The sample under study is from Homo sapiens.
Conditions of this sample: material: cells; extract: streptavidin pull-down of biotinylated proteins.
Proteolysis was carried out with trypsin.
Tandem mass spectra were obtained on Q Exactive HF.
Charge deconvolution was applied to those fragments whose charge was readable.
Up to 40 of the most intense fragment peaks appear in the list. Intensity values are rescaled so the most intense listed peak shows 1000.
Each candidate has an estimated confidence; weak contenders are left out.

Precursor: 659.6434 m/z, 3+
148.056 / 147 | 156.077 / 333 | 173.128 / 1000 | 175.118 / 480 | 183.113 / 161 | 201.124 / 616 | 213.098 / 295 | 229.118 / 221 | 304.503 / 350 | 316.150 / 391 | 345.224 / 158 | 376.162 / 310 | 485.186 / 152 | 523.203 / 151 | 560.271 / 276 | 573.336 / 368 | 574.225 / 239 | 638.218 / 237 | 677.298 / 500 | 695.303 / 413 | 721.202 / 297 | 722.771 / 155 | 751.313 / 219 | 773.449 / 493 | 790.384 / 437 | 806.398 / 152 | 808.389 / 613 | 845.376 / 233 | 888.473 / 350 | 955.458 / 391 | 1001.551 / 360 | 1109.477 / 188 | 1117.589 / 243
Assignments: y1 (156.08), y2 (213.10), y3 (376.16), y4 (523.20), y5 (638.22), y6 (751.31), b6 (695.30), b7 (808.39), b8 (955.46), y5-CH4SO (574.23), y8-CH4SO (845.38), b6-H2O (677.30), b7-H2O (790.38), int VES (316.15)
ID: HNQVESIFLSAIDM[+15.9949]YGH
Confidence: high, 99%
Other contenders: none
Monoisotopic mass: 1975.9098 Da
Observed mass: 1975.908 Da
Cleavage: one end was not made by the enzyme